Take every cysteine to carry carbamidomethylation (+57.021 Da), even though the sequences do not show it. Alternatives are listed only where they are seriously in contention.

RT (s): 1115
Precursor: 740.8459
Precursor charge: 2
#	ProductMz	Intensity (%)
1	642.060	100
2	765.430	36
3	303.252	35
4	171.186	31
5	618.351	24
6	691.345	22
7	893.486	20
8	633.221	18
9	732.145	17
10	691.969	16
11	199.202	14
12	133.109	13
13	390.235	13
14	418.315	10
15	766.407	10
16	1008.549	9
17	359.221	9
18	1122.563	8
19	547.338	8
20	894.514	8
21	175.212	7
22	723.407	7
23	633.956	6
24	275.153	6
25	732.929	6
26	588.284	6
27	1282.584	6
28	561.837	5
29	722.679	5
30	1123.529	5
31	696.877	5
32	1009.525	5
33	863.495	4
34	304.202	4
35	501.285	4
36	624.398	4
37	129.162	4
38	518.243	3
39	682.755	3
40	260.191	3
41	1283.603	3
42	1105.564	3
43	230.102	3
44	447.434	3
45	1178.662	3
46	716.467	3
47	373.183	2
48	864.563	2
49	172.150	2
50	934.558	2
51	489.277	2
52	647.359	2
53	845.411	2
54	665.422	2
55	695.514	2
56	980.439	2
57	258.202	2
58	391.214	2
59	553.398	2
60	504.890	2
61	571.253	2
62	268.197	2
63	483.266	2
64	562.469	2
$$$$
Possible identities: {"VVCNDKFAEDGAR": "60%", "other": "40%"}
Observed mass: 1479.677 Da
Peak annotations: 845.411 = b7-18

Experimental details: Recorded for this sample: run type: standard. MS2 fragmentation method: HCD. Material: synthetic peptides.